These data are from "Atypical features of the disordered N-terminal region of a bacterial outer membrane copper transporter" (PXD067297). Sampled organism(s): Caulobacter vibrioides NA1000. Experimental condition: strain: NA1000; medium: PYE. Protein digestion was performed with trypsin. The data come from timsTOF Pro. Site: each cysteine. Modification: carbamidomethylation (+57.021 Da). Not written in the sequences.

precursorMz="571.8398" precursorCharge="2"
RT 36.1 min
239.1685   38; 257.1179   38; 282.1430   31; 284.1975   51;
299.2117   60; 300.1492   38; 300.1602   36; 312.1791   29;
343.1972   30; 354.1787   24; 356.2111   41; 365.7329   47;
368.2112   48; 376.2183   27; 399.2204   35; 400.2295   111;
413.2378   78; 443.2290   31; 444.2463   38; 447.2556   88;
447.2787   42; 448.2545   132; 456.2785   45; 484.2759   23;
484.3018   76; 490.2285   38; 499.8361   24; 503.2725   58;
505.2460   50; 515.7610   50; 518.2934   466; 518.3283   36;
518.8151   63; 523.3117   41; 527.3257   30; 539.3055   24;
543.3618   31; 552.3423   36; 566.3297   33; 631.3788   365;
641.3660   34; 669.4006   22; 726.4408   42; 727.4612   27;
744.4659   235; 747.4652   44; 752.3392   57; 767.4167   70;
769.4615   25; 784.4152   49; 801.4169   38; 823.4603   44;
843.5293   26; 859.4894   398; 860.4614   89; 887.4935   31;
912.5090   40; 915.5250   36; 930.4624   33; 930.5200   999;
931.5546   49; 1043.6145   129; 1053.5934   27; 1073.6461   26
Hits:
- VLADLIAATQK (confidence 99%)
Formula: C51H91N13O16; Intensity explained: 57%; Cleavages seen: 8 of 10; Protein match: Adenosine 5'-monophosphoramidase (CCNA_02555, A0A0H3CAT7); Location: 65-75; Taxon: Caulobacter vibrioides; Observed mass: 1141.665 Da; Peptide ends: one end was not made by the enzyme; Residues the ladder does not order: T9-K11
Fragment assignments: 284.20: b3 | 376.22: y3 | 399.22: b4 | 413.24: internal LADL | 447.26: y4 | 518.29: y5 | 631.38: y6 | 726.44: y7-H2O | 744.47: y7 | 859.49: y8 | 912.51: y9-H2O | 930.52: y9 | 1043.61: y10